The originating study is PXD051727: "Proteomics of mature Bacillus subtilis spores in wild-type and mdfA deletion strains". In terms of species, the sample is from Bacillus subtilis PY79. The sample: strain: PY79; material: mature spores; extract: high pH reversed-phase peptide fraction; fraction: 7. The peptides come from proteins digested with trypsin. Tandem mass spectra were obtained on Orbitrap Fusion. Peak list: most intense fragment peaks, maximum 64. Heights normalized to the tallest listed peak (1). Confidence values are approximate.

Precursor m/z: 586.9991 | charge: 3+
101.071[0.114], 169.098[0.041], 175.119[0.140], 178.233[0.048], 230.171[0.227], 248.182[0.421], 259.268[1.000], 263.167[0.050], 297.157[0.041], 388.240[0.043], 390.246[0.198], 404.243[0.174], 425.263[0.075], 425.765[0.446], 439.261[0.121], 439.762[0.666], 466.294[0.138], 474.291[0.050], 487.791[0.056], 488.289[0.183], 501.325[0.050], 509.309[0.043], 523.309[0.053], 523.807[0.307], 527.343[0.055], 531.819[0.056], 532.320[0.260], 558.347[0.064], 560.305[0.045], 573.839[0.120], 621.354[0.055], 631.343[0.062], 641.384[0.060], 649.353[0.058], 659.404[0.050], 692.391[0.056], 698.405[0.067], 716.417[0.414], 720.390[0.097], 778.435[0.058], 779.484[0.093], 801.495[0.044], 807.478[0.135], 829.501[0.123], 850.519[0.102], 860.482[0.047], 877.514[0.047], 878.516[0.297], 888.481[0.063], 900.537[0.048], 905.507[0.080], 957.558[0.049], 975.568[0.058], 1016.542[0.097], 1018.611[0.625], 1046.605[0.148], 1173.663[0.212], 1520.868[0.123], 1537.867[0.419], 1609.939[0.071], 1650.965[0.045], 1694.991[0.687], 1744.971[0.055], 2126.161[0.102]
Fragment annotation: 175.119 is y1, 527.343 is y4, 388.240 is b2, 501.325 is b3, 558.347 is b4, 716.417 is b6, 829.501 is b7, 900.537 is b8, 957.558 is b9, 641.384 is b5-H2O, 698.405 is b6-H2O, 101.071 is Q immonium, 230.171 is tag ion
Putative peptide: [+229.1629]-GTLGTGLAGM[+15.9949]QPVRR (confidence 90%)
PTMs: a TMT 6/10/11-plex tag on the N-terminus and oxidation on M10 | Chemical formula: C71[13C]4H132N23[15N]O22S | Calculated mass: 1757.9773 Da | Matched intensity: 14% | Bonds covered: 9 of 14 | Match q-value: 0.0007 | Protein: tRNA(Ile)-lysidine synthase (tilS, P37563) | Organism: Bacillus subtilis | Order not fixed by the main ion series: G1-T2, T5-G6, M10-Q11, P12-R14